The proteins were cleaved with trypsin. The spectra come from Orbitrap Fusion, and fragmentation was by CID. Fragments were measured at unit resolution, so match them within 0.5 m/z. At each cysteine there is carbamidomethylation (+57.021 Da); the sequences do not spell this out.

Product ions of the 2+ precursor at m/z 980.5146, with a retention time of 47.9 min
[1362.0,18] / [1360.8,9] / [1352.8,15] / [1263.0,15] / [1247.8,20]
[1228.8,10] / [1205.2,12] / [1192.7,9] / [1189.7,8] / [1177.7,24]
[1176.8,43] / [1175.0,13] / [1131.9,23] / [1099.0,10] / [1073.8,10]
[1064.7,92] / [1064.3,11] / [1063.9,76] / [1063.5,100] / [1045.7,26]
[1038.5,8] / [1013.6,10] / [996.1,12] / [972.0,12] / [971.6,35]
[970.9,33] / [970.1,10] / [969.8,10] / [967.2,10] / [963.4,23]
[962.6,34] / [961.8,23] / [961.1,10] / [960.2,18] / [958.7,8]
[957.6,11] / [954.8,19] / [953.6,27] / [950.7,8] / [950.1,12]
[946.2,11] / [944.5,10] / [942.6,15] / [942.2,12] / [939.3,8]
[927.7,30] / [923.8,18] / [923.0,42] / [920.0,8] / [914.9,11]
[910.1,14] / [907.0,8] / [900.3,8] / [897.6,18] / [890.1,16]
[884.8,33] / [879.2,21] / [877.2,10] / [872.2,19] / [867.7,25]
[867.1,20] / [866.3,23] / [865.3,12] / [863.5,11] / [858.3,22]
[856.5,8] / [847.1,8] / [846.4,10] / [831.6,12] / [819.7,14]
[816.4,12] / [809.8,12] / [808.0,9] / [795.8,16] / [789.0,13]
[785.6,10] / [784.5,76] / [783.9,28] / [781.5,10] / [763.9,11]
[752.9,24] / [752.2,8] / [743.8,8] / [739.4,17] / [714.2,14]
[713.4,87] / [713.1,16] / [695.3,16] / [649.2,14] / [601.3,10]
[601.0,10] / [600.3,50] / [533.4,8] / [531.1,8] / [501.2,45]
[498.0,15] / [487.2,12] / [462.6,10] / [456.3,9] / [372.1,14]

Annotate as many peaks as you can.
739.4 y6; 867.7 y7; 1063.5 y9; 1176.8 y10; 1247.8 y11; 1360.8 y12; 372.1 b3; 501.2 b4; 600.3 b5; 713.4 b6; 784.5 b7; 897.6 b8; 971.6 prec-H2O^2+; 785.6 b7 iso1; 1177.7 y10 iso1

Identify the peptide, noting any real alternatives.
(+42.01)-AEEEVIAIPVQPSDHKR
Confidence: 99%

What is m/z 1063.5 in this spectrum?
Peak m/z 1063.5 -> y9: the last 9 residues (PVQPSDHKR), charge 1+.